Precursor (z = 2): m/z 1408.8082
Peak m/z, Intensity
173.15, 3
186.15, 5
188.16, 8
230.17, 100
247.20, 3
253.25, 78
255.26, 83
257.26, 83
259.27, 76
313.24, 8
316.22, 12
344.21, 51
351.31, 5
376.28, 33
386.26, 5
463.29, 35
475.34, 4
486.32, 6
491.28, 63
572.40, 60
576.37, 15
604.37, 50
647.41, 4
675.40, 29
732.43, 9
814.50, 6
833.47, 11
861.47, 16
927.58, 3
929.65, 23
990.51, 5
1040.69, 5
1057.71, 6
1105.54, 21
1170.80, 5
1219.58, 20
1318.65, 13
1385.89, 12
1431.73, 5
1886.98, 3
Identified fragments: y1 376.28; y2 475.34; y3 572.40; y4 929.65; y5 1057.71; y6 1170.80; y8 1385.89; b1 344.21; b2 491.28; b3 604.37; b4 675.40; b5 732.43; b6 861.47; b7 990.51; b8 1105.54; b9 1219.58; b10 1318.65; b11 1431.73; y5-17 1040.69; a1 316.22; a2 463.29; a3 576.37; a4 647.41; a6 833.47; internal QK(tmt) 486.32; whole tag 230.17
Likeliest peptide: (tmt)-NFLAGEEDNVISQIQK(tmt)PVK(tmt)
Confidence in the match: high, 99%
Mods: a TMT 6/10/11-plex tag on the N-terminus, a TMT 6/10/11-plex tag on K16 and a TMT 6/10/11-plex tag on K19
Formula: C118[13C]12H213N28[15N]3O37
Matched intensity: 62%
Cleavages seen: 17 of 18
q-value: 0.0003

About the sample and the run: The sample under study is from Lathyrus oleraceus subsp. oleraceus. Yellow pea seeds were treated with radio frequency processing and the protein isolate was analysed by TMT-labelled global proteomics. Runs are fractions of two TMT plexes; the mixed conditions are labelled within each run. Recorded for this sample: material: seed protein isolate. The enzyme used for digestion was trypsin. Which instrument? Q Exactive.